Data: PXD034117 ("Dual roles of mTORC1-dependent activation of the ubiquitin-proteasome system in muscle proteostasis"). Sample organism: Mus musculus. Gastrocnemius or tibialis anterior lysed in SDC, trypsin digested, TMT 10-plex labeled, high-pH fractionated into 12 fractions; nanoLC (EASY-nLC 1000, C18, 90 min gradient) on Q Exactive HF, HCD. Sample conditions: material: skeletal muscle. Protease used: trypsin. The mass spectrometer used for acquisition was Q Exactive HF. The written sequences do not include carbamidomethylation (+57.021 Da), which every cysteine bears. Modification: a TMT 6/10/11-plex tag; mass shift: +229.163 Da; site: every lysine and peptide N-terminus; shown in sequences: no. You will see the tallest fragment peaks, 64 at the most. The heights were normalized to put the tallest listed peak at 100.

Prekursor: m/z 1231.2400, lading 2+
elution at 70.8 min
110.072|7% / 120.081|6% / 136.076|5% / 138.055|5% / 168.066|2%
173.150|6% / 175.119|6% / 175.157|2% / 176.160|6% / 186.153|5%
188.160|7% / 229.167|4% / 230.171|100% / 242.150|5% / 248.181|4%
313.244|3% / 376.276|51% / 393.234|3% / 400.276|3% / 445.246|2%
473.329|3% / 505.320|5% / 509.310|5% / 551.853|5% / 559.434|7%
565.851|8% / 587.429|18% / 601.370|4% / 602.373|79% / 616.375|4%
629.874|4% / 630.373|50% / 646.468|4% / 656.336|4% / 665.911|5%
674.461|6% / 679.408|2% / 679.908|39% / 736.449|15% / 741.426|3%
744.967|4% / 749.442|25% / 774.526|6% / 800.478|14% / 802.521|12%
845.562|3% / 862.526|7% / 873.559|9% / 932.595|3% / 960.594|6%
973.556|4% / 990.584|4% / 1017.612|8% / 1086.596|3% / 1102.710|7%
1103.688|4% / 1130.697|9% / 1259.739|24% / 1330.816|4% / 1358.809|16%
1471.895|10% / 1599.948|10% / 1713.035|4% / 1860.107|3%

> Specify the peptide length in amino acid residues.
Residues: 16.

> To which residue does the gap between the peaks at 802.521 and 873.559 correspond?
The residue matching the gap of 71.038 is alanine (A), residue mass 71.037.

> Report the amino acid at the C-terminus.
K = lysine.

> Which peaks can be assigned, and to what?
y1 +K at 376.276, y2 +E at 505.320, y3 +P at 602.373, y4 +F at 749.442, y5 +L at 862.526, y6 +Q at 990.584, b1 +K at 587.429, b2 +S at 674.461, b3 +Q at 802.521, b4 +A at 873.559, b5 +S at 960.594, b6 +G at 1017.612, b7 +I at 1130.697, b8 +E at 1259.739, b8^2+ at 630.373, b9 +V at 1358.809, b9^2+ at 679.908, b10 +I at 1471.895, b10^2+ at 736.449, b11 +Q at 1599.948, b11^2+ at 800.478, b12 +L at 1713.035, b13 +F at 1860.107, y6-NH3 at 973.556, a1 at 559.434, a2 at 646.468, a3 at 774.526, a4 at 845.562, a5 at 932.595, a9 at 1330.816, internal-IQ at 242.150, immonium F at 120.081, intact tag at 230.171

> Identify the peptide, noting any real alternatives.
* KSQASGIEVIQLFPEK, 99%

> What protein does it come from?
Apoptosis-inducing factor 1, mitochondrial (Aifm1, Q9Z0X1), residues 321 to 336.

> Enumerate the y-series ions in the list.
y1, y2, y3, y4, y5 and y6.

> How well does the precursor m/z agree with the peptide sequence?
The error is +3.8 ppm, given a calculated m/z of 1231.2353.